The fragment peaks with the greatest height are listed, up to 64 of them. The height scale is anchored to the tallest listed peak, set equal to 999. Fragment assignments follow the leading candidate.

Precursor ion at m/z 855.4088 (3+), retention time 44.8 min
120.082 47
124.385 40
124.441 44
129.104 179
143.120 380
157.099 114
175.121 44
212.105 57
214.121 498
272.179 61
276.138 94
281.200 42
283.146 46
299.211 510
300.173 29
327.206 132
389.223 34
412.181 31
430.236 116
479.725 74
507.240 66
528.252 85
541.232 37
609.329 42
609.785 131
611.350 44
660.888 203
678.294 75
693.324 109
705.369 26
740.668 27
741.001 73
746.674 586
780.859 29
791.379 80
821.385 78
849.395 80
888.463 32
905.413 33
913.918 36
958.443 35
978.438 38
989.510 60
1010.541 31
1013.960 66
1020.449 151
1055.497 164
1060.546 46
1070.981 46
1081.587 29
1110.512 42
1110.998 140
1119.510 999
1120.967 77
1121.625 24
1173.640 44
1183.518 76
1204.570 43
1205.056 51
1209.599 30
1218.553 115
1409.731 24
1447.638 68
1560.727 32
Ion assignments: 175.121 y1 +R | 507.240 y5 | 693.324 y6 +W | 821.385 y7 +Q | 958.443 y8 +H | 479.725 y8(2+) | 1055.497 y9 +P | 528.252 y9(2+) | 1218.553 y10 +Y | 609.785 y10(2+) | 1447.638 y12 +ND | 1560.727 y13 +I | 780.859 y13(2+) | 849.395 y14(2+) +H | 913.918 y15(2+) +E | 978.438 y16(2+) +E | 1013.960 y17(2+) +A | 1070.981 y18(2+) +N | 1119.510 y19(2+) +P | 1204.570 y21(2+) +GI | 157.099 b2 +GV | 214.121 b3 +G | 327.206 b4 +I | 1110.512 y19-H2O(2+) | 1110.998 y19-NH3(2+) | 129.104 a2 | 299.211 a4 | 212.105 int PN | 283.146 int PNA | 541.232 int PNAEE | 678.294 int PNAEEH
Putative IDs:
1. GVGIPNAEEHINDYPHQWSGGMR [0.99]
PTMs: none | Chemical formula: C111H162N34O35S | Precursor mass error: +14.9 ppm | Cleavages seen: 17 of 22 | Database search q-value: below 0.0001 | Measured neutral mass: 2563.205 Da | Stretches of unproven order: G1-V2, N12-D13, S19-M22

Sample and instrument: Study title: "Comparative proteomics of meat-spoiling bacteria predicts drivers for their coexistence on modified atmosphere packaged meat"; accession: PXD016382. The sample: material: bacterial cells; medium: meat simulation medium; time: exponential growth phase. enzyme=trypsin. Spectra from Q Exactive HF-X, fragmentation method HCD.